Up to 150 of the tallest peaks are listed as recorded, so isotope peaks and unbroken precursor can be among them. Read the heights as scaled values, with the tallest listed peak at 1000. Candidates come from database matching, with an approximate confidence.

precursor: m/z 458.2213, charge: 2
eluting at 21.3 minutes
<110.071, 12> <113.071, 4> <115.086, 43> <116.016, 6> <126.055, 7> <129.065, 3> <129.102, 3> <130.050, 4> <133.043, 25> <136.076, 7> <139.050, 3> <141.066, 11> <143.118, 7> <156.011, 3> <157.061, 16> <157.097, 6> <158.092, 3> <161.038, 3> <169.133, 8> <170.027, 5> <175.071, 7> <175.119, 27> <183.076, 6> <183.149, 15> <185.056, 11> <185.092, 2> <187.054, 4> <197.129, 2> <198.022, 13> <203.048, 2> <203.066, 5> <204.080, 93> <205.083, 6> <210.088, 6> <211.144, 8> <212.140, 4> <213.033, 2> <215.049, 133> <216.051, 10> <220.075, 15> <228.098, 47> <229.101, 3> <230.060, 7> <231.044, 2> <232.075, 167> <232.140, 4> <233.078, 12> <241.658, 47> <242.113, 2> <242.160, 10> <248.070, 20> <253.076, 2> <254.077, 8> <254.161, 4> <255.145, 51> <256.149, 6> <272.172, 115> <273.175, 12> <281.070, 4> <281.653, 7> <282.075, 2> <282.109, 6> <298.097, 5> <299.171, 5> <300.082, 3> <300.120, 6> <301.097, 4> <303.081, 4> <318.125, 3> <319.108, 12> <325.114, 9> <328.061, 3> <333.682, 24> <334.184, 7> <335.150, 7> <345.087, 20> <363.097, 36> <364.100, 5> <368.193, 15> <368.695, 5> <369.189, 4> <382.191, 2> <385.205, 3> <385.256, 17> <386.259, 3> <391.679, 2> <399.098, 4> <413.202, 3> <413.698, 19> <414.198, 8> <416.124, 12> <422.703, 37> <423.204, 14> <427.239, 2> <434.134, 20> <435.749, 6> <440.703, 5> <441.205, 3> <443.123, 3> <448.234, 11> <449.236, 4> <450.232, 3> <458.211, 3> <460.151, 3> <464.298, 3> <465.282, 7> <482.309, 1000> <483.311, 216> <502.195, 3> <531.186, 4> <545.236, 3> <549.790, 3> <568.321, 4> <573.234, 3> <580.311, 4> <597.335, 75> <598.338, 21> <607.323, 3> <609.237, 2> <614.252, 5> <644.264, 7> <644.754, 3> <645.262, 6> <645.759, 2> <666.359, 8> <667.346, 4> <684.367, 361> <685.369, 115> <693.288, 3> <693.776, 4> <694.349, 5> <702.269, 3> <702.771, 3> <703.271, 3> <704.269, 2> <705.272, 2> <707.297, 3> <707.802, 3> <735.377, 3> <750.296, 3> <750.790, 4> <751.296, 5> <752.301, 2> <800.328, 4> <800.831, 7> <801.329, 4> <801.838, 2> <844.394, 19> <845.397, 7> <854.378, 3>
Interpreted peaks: y1 +R at 175.119, y2 +P at 272.172, y3 +I at 385.256, y4 +P at 482.309, y4 2+ at 241.658, y5 +D at 597.335, y5 2+ at 299.171, y6 +S at 684.367, y7 +C(+57.02) at 844.394, y7 2+ at 422.703, b2 +AC(+57.02) at 232.075, b3 +S at 319.108, b4 +D at 434.134, b5 +P at 531.186, y1-NH3 at 158.092, y2-H2O at 254.161, y2-NH3 at 255.145, y4-H2O at 464.298, y4-NH3 at 465.282, y5-NH3 at 580.311, y6-H2O at 666.359, y6-NH3 at 667.346, y6-H2O 2+ at 333.682, y7-H2O 2+ at 413.698, b3-H2O at 301.097, b4-H2O at 416.124, a2 at 204.080, int. SD-CO at 175.071, int. PI-CO at 183.149, int. SD-H2O at 185.056, int. SD at 203.066, int. PI at 211.144, int. C(+57.02)S-CO at 220.075, int. C(+57.02)S-H2O at 230.060, int. C(+57.02)S at 248.070, int. SDP-H2O at 282.109, int. SDP at 300.120, int. C(+57.02)SD-H2O at 345.087, int. C(+57.02)SD at 363.097, int. SDPI at 413.202, int. C(+57.02)SDP at 460.151, imm C(cam) at 133.043, a2 isotope at 205.083, b2 isotope at 233.078, y4 2+ isotope at 242.160, y2-NH3 isotope at 256.149, y2 isotope at 273.175, y6-H2O 2+ isotope at 334.184, int. C(+57.02)SD isotope at 364.100, y3 isotope at 386.259, y7-H2O 2+ isotope at 414.198, y7 2+ isotope at 423.204, y4 isotope at 483.311, y5 isotope at 598.338, y6 isotope at 685.369, y7 isotope at 845.397
Candidates:
- AC(+57.02)SDPIPR (confidence 99%)
Modifications: carbamidomethylation on C2; Elemental formula: C37H62N12O13S; Precursor error: +0.0 ppm; Explained intensity: 81%; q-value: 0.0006; Order not shown by the fragments: none

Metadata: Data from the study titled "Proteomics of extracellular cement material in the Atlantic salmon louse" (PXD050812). Sample origin: Lepeophtheirus salmonis. Experimental condition: material: cement (egg string material); time: adult female; extract: SDS-PAGE gel band at 100 kDa. The protease used was trypsin. Fragmentation was carried out by HCD, with Orbitrap Eclipse as the instrument.